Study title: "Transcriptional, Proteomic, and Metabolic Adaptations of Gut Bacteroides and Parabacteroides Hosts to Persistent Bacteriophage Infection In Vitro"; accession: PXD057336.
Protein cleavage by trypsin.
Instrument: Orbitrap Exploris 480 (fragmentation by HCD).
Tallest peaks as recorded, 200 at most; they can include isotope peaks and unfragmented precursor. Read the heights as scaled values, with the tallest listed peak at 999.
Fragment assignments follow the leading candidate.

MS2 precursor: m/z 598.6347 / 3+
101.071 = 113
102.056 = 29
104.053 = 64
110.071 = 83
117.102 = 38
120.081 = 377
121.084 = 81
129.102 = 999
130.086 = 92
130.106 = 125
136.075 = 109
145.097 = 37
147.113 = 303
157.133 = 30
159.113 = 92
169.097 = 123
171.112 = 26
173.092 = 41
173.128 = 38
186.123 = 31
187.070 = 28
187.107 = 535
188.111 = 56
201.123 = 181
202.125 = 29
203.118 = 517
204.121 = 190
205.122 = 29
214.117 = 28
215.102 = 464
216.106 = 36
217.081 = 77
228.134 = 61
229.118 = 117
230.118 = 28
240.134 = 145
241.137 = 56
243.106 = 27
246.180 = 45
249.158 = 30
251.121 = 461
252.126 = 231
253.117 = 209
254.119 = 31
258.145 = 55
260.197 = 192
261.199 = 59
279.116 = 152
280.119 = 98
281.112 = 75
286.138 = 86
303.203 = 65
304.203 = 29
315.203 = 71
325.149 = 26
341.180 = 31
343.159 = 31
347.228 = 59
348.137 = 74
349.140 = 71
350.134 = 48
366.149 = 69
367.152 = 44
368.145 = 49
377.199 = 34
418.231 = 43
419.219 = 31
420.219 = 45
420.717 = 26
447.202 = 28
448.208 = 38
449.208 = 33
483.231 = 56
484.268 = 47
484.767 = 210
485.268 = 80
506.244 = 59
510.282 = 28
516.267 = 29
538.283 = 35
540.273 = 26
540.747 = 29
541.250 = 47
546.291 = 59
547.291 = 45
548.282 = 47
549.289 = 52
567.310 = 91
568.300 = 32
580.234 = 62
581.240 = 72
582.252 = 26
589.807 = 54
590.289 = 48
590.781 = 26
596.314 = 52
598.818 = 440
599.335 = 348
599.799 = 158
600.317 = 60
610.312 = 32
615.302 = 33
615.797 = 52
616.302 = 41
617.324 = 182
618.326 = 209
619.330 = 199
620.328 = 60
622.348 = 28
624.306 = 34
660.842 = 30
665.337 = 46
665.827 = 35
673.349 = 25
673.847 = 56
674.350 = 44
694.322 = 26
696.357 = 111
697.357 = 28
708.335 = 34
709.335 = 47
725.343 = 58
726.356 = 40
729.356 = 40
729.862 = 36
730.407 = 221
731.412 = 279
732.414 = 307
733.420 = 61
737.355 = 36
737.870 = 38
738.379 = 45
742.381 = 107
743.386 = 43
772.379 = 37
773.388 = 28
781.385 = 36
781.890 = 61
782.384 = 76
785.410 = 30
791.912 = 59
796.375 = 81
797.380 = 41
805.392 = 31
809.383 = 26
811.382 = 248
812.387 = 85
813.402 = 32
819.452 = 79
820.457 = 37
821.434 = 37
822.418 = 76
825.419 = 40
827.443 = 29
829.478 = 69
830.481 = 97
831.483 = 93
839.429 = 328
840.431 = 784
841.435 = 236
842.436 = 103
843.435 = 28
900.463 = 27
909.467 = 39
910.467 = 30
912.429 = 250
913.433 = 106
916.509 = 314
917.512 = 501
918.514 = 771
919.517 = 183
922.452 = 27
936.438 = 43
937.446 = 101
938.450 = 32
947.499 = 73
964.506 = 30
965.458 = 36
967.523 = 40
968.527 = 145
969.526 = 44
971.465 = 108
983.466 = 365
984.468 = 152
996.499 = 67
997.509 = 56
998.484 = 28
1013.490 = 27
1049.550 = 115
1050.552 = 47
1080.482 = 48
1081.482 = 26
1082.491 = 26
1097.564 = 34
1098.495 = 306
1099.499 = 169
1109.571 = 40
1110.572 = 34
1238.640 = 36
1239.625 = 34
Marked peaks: 147.11 y1+ +K | 725.34 y6+ | 796.38 y7+ +A | 909.47 y8+ +L | 996.50 y9+ +S | 215.10 b2+ +DV | 343.16 b3+ +Q | 129.10 y1-H2O+ | 130.09 y1-NH3+ | 546.29 y10-H2O++ | 660.84 y12-NH3++ | 781.89 y14-NH3++ | 325.15 b3-H2O+ | 187.11 a2+ | 101.07 Q immonium | 102.06 E immonium | 136.08 Y immonium | 130.11 y1-H2O+ 13C | 188.11 a2+ 13C | 216.11 b2+ 13C | 797.38 y7+ 13C | 910.47 y8+ 13C | 997.51 y9+ 13C
Possible identities:
1. DVQNVELSLADGDYKK: 90%
Modified residues: none | Chemical formula: C77H124N20O29 | Precursor mass error: -1.1 ppm | Matched intensity: 17% | Bonds covered: 7 of 15 | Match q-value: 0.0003 | Stretches of unproven order: D1-V2, N4-L7, D11-K15
Further peaks fit a co-eluting peptide: FMSVLAQDGVK, 2+, precursor 597.81. Ions: 246.18 y2+ | 279.12 b2+ | 303.20 y3+ | 366.15 b3+ | 418.23 y4+ | 617.32 y6+ | 730.41 y7+ | 829.48 y8+ | 916.51 y9+